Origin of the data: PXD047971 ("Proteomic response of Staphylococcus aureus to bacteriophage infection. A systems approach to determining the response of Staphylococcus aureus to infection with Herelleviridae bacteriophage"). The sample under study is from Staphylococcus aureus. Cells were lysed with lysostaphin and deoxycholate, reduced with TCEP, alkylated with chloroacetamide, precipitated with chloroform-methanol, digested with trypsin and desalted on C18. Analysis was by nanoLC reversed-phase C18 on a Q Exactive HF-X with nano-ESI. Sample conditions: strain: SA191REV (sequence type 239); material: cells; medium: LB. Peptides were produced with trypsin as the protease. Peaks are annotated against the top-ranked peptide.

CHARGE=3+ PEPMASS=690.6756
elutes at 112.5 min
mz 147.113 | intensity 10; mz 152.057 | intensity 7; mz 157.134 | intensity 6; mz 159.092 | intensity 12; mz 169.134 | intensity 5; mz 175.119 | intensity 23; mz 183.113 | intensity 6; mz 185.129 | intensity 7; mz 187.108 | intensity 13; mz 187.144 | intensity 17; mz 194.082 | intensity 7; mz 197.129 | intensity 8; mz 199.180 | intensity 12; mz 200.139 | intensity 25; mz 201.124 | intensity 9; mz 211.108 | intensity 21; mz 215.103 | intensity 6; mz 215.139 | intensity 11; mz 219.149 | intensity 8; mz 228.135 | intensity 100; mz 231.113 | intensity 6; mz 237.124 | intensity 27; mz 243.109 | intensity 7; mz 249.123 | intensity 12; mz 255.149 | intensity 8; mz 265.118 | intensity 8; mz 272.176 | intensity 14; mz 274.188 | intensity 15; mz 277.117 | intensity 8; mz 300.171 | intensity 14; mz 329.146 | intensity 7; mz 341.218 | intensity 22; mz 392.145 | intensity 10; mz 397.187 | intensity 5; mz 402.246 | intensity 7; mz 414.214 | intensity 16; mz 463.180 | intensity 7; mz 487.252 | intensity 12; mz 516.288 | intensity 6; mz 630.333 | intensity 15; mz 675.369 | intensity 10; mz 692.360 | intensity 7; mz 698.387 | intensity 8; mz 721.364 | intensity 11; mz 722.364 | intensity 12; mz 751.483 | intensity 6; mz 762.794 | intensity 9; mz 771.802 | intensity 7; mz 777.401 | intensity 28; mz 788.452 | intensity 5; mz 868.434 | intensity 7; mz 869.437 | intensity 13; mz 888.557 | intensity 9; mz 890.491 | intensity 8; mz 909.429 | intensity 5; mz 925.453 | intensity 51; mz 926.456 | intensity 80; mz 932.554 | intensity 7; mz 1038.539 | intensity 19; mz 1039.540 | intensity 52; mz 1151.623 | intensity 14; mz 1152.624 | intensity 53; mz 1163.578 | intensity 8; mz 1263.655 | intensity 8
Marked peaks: [(175.119, "y1 +R"), (402.246, "y4 +GIG"), (516.288, "y5 +N"), (630.333, "y6 +N"), (777.401, "y7 +F"), (890.491, "y8 +L"), (1163.578, "y11 +GDT"), (219.149, "a2")]
Top hit: VFDEFAVVGDTLFNNGIGR
Confidence: very likely, 90%
PTMs: none
Calculated monoisotopic mass: 2069.0218 Da
Precursor error: -8.1 ppm
Share of listed intensity explained: 10%
Cleavages seen: 7 of 18
Measured neutral mass: 2069.005 Da
Peptide ends: one end was not made by the enzyme
Order not shown by the fragments: V1-V8, G9-T11, G16-G18